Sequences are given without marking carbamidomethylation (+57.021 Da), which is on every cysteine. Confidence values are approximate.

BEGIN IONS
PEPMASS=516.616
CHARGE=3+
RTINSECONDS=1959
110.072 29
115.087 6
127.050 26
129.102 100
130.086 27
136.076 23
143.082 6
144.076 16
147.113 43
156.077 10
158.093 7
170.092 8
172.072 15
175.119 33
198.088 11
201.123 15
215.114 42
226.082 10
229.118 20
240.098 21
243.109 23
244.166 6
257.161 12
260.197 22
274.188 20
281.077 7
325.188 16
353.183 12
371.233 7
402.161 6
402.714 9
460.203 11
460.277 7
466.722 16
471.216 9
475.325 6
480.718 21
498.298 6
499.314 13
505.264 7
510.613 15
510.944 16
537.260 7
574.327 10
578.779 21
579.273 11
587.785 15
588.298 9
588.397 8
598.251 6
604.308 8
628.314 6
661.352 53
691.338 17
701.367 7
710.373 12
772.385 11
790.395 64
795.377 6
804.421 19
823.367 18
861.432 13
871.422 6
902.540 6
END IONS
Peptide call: [-18.0106]-EDSQRPGAHLTVKK
Match probability: 30%
Precursor neutral mass: 1546.826 Da
Assigned peaks:
mz,ion
110.072,imm. H
129.102,y1-H2O
130.086,y1-NH3
147.113,y1
475.325,y4
480.718,b9 2+
510.613,prec-H2O 3+
510.944,prec-NH3 3+
537.260,b10 2+
578.779,b11-H2O 2+
579.273,b11-NH3 2+
587.785,b11 2+
588.397,y5
598.251,b5
628.314,b12-H2O 2+
701.367,b13 2+
795.377,a8
823.367,b8

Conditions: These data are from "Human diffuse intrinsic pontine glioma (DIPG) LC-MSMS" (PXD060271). Source organism: Homo sapiens. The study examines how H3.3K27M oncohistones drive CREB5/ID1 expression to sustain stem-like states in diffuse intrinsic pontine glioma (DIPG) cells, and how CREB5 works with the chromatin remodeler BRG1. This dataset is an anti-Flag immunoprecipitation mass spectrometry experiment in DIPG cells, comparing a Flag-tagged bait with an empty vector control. Recorded for this sample: material: cells; extract: anti-Flag immunoprecipitation. Enzymatic digestion was performed using trypsin. Setup: Q Exactive HF, HCD.